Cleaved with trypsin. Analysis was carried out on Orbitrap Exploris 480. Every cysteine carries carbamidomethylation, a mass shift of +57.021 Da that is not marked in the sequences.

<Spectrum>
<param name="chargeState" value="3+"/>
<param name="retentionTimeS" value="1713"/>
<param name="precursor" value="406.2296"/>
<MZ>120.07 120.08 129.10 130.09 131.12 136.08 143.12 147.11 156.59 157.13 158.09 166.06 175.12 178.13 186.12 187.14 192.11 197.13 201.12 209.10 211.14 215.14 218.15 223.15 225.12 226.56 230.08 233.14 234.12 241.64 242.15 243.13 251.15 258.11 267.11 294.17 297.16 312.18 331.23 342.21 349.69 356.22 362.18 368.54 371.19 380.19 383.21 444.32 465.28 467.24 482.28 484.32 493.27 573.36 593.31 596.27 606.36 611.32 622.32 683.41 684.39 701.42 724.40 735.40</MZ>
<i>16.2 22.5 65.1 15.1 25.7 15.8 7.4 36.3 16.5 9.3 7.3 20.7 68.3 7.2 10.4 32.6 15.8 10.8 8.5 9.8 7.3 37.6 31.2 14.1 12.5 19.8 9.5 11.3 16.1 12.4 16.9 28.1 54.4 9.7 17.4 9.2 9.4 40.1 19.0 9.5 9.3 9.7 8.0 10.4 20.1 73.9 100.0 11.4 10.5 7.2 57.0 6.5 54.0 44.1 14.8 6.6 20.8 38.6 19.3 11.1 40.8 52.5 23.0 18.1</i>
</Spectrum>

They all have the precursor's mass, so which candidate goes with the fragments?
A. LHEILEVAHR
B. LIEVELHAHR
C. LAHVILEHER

Answer: A (LHEILEVAHR).

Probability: 99%
Annotation: 156.59: y2++, 158.09: y1-NH3, 175.12: y1, 192.11: y3++, 209.10: internal AH, 215.14: internal EI-CO, 223.15: a2, 225.12: internal EI-H2O, 241.64: y4++, 243.13: internal EI, 251.15: b2, 267.11: internal HE, 297.16: y5-H2O++, 312.18: y2, 356.22: internal EIL, 362.18: b3-H2O, 368.54: y9+++, 380.19: b3, 383.21: y3, 465.28: a4, 482.28: y4, 493.27: b4, 593.31: y5-H2O, 606.36: b5, 611.32: y5, 724.40: y6, 735.40: b6